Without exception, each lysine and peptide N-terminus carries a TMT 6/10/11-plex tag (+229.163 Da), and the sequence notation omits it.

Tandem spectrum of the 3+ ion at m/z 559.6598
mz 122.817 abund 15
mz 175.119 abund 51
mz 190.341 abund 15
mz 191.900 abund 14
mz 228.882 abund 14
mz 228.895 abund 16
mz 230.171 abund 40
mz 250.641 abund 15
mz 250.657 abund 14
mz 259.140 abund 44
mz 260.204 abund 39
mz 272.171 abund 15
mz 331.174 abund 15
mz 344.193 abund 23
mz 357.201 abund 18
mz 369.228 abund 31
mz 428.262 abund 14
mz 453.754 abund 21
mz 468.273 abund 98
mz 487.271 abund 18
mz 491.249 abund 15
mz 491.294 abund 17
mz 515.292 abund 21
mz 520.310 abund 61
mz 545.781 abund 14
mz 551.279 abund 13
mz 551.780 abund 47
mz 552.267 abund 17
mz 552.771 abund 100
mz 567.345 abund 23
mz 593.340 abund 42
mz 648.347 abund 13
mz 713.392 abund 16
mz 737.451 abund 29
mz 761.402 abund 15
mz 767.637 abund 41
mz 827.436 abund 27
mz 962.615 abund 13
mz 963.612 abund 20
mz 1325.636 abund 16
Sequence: HVTIGLGGPTSGVPR [0.99]
Mods: only the fixed ones
Calculated monoisotopic mass: 1675.9572 Da
Matched intensity: 26%
Backbone bonds with an ion: 8 of 14
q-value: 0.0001
Protein: Formate--tetrahydrofolate ligase (fhs, A0AAP8J335)
Residues: 178-192
Protein's organism: Lacticaseibacillus rhamnosus
Measured neutral mass: 1675.958 Da
Labelled peaks:
mz 122.817 abund 15 <n/a>
mz 175.119 abund 51 <y1>
mz 190.341 abund 15 <n/a>
mz 191.900 abund 14 <n/a>
mz 228.882 abund 14 <n/a>
mz 228.895 abund 16 <n/a>
mz 230.171 abund 40 <cleaved tag>
mz 250.641 abund 15 <n/a>
mz 250.657 abund 14 <n/a>
mz 259.140 abund 44 <n/a>
mz 260.204 abund 39 <n/a>
mz 272.171 abund 15 <y2>
mz 331.174 abund 15 <n/a>
mz 344.193 abund 23 <n/a>
mz 357.201 abund 18 <y7++>
mz 369.228 abund 31 <b5++>
mz 428.262 abund 14 <y4>
mz 453.754 abund 21 <n/a>
mz 468.273 abund 98 <n/a>
mz 487.271 abund 18 <n/a>
mz 491.249 abund 15 <n/a>
mz 491.294 abund 17 <n/a>
mz 515.292 abund 21 <y5>
mz 520.310 abund 61 <n/a>
mz 545.781 abund 14 <n/a>
mz 551.279 abund 13 <n/a>
mz 551.780 abund 47 <n/a>
mz 552.267 abund 17 <n/a>
mz 552.771 abund 100 <n/a>
mz 567.345 abund 23 <b3>
mz 593.340 abund 42 <n/a>
mz 648.347 abund 13 <n/a>
mz 713.392 abund 16 <y7>
mz 737.451 abund 29 <b5>
mz 761.402 abund 15 <n/a>
mz 767.637 abund 41 <n/a>
mz 827.436 abund 27 <y9>
mz 962.615 abund 13 <n/a>
mz 963.612 abund 20 <n/a>
mz 1325.636 abund 16 <n/a>

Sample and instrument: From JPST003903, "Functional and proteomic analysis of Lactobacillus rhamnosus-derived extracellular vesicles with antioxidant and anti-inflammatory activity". The origin of the sample is Lacticaseibacillus rhamnosus. The study compares the proteomes of naturally secreted extracellular vesicles (EVs) and artificially generated cell-derived vesicles (CDVs) from a water kefir isolate of Lactobacillus rhamnosus. The vesicle types were also compared in antioxidant and anti-inflammatory cell assays. Six samples were TMT 6-plex labelled and pooled into one LC-MS/MS run. Sample details: strain: BS-Pro-8 (KCTC 15876BP); material: bacterial vesicles (extracellular vesicles and cell-derived vesicles, pooled); method: TMT 6-plex, nano-LC C18, Orbitrap Exploris 480; tmt channels: extracellular vesicles and cell-derived vesicles. Proteins were digested with trypsin. Tandem mass spectra were obtained by HCD.